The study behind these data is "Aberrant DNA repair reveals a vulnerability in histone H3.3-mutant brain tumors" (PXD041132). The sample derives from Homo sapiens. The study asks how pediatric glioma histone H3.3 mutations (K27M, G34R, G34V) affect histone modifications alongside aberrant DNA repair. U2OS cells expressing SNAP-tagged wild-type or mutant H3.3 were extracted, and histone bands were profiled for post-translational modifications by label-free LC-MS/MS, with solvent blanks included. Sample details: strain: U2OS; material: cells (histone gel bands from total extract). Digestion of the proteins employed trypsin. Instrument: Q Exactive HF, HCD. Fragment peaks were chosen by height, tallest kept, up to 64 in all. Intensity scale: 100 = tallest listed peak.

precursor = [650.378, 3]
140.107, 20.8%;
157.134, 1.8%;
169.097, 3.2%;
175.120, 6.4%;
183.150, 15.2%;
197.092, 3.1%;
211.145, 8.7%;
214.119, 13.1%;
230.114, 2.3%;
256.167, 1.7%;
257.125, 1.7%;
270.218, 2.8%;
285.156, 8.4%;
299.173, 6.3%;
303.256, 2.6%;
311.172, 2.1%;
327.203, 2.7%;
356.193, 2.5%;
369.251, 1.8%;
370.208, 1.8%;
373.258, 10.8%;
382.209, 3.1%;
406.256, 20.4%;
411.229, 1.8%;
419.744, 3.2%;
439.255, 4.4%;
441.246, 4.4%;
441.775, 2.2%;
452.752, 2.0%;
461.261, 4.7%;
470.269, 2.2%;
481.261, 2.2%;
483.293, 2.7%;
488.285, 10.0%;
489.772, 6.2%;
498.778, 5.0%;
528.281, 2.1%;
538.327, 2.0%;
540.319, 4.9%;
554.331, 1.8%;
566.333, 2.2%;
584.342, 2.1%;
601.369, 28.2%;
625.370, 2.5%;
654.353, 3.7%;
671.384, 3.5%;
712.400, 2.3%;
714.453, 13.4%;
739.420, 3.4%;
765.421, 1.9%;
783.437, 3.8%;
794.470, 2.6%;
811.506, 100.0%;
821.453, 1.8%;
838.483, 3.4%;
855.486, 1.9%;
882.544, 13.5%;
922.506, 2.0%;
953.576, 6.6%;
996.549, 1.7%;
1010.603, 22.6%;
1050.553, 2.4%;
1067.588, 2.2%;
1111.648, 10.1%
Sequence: VNAAK(prop)NK(prop)TGAAPIIDVVR
ID confidence: 0.90
Mods: propionylation on K5 and propionylation on K7 | Theoretical neutral mass: 1948.1106 Da | Explained intensity: 85% | Protein match: Large ribosomal subunit protein uL15 (RPL27A, P46776) | Position in protein: 88-105 | Measured neutral mass: 1948.112 Da
Assigned peaks:
811.506	y7
601.369	y5
1010.603	y10
406.256	y7(2+)
183.150	internal PI-28
882.544	y8
714.453	y6
214.119	b2
373.258	y3
1111.648	y11
488.285	y4
211.145	internal PI
285.156	b3
953.576	y9
175.120	y1
299.173	internal K(prop)N
489.772	b9-18(2+)
498.778	b9(2+)
540.319	b5
461.261	b8-18(2+)
441.246	internal NAAK(prop)
439.255	internal PIID
654.353	b6
838.483	b7
419.744	b7(2+)
169.097	internal AP
197.092	b2-17
483.293	internal K(prop)NK(prop)
327.203	internal AAK(prop)
356.193	b4
1050.553	b10-17
230.114	internal TGA
1067.588	b10
470.269	b8(2+)
441.775	y8(2+)
584.342	y5-17
538.327	internal PIIDV
922.506	b8-17
411.229	b7-17(2+)
554.331	internal AK(prop)NK(prop)
821.453	b7-17
370.208	internal AK(prop)N
257.125	internal NAA
256.167	internal AK(prop)
996.549	b9